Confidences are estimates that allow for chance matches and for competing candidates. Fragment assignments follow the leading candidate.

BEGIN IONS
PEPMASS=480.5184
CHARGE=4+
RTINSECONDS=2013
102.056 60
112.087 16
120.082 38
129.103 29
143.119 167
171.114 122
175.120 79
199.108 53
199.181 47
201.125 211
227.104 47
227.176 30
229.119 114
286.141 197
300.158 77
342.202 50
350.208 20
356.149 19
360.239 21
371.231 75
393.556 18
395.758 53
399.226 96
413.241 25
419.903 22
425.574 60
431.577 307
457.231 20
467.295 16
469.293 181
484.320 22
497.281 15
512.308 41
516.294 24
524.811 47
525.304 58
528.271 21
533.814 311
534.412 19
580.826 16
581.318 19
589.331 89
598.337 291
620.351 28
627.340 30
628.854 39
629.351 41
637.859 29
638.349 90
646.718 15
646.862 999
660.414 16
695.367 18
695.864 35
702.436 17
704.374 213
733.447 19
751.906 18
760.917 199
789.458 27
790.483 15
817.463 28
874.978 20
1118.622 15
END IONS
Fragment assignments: 175.12: y1; 360.24: y5++; 395.76: y6++; 469.29: y7++; 533.81: y8++; 598.34: y9++; 646.86: y10++; 431.58: y10+++; 704.37: y11++; 760.92: y12++; 817.46: y13++; 874.98: y14++; 171.11: b2; 286.14: b3; 399.23: b4; 512.31: b5; 627.34: b6; 702.44: y5-NH3; 524.81: y8-H2O++; 525.30: y8-NH3++; 589.33: y9-H2O++; 637.86: y10-H2O++; 638.35: y10-NH3++; 695.37: y11-H2O++; 695.86: y11-NH3++; 751.91: y12-H2O++; 143.12: a2; 371.23: a4; 199.11: internal-PE-CO; 199.18: internal-LL-CO; 201.13: internal-DL-CO; 227.10: internal-PE; 227.18: internal-LL; 229.12: internal-DL; 300.16: internal-ADL; 342.20: internal-DLL; 356.15: internal-PEE; 413.24: internal-ADLL; 457.23: internal-DLLD; 102.06: imm(E); 112.09: imm(R-NH3); 120.08: imm(F)
Shortlist:
* VADLLDPEEFAFKLRR | very strong
Modifications: none; Theoretical neutral mass: 1918.0312 Da; Precursor mass error: +6.9 ppm; Matched intensity: 90%; Taxon: Acididesulfobacillus acetoxydans; Observed mass: 1918.044 Da

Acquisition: The sample comes from Acididesulfobacillus acetoxydans. The proteins had been digested by trypsin. Data were collected with HCD fragmentation on Orbitrap Exploris 480.